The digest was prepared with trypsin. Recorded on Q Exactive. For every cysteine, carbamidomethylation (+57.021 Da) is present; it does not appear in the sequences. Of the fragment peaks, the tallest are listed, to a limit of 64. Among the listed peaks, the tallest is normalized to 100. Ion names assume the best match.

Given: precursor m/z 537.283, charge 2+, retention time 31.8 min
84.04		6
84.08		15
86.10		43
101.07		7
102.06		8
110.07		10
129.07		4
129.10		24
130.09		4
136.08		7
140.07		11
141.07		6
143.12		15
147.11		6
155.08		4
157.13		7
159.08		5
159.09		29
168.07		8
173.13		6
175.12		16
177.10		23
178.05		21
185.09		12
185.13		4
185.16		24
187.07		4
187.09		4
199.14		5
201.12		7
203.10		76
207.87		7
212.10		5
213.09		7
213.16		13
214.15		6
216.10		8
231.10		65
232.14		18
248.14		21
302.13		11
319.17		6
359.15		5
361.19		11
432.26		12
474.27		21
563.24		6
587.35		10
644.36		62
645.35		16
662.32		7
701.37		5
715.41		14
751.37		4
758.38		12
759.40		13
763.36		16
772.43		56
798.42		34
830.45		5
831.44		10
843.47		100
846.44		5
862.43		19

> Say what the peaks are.
175.12 y1; 232.14 y2; 361.19 y3; 474.27 y4; 587.35 y5; 715.41 y7; 772.43 y8; 843.47 y9; 231.10 b2; 302.13 b3; 359.15 b4; 213.09 b2-H2O; 203.10 a2; 101.07 internal AG-CO; 129.07 internal AG; 159.08 internal EG-CO; 187.07 internal EG; 84.04 imm. E-H2O; 86.10 imm. L/I; 102.06 imm. E

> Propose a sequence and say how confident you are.
TEAGAGLIEGR [0.99]
Probably mixed in: LVVTVEDSGR/2 at m/z 537.79, with 213.16 b2; 319.17 y3; 563.24 y5; 763.36 y7; 862.43 y8